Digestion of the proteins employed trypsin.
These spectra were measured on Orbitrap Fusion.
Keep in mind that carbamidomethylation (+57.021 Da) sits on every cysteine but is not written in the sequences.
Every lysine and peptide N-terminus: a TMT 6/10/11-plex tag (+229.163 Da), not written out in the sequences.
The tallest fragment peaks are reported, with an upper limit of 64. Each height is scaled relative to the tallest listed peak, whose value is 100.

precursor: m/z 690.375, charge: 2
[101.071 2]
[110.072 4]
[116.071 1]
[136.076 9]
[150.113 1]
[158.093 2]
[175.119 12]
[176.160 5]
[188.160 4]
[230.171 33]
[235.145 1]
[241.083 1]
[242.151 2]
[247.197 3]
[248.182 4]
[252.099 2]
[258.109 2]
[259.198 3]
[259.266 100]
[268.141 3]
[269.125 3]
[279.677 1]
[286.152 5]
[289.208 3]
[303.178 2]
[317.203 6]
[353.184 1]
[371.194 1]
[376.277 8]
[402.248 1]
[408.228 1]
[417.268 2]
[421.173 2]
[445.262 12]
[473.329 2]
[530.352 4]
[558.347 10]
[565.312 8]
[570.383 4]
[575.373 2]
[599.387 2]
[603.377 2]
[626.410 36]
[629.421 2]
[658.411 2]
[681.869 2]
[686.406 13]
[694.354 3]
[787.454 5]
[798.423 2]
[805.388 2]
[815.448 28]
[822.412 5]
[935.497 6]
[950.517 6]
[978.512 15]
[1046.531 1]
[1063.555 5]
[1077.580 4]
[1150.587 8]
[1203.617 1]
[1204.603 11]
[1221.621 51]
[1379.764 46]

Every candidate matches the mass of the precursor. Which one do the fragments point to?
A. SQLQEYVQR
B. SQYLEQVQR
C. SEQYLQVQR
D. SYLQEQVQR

A, peptide SQLQEYVQR.

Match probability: 0.99
Peak identities: imm Q at 101.071 | imm Y at 136.076 | y(1)-NH3+ at 158.093 | y(1)+ at 175.119 | cleaved tag at 230.171 | y(2)-NH3+ at 286.152 | a(1)+ at 289.208 | y(2)+ at 303.178 | b(1)+ at 317.203 | internal-LQE-H2O at 353.184 | internal-LQE at 371.194 | y(3)+ at 402.248 | a(2)+ at 417.268 | internal-QEY at 421.173 | b(2)+ at 445.262 | a(3)+ at 530.352 | b(3)+ at 558.347 | y(4)+ at 565.312 | a(4)+ at 658.411 | precursor-NH3++ at 681.869 | b(4)+ at 686.406 | y(5)+ at 694.354 | a(5)+ at 787.454 | b(5)-NH3+ at 798.423 | y(6)-NH3+ at 805.388 | b(5)+ at 815.448 | y(6)+ at 822.412 | y(7)+ at 935.497 | a(6)+ at 950.517 | b(6)+ at 978.512 | y(8)-NH3+ at 1046.531 | y(8)+ at 1063.555 | b(7)+ at 1077.580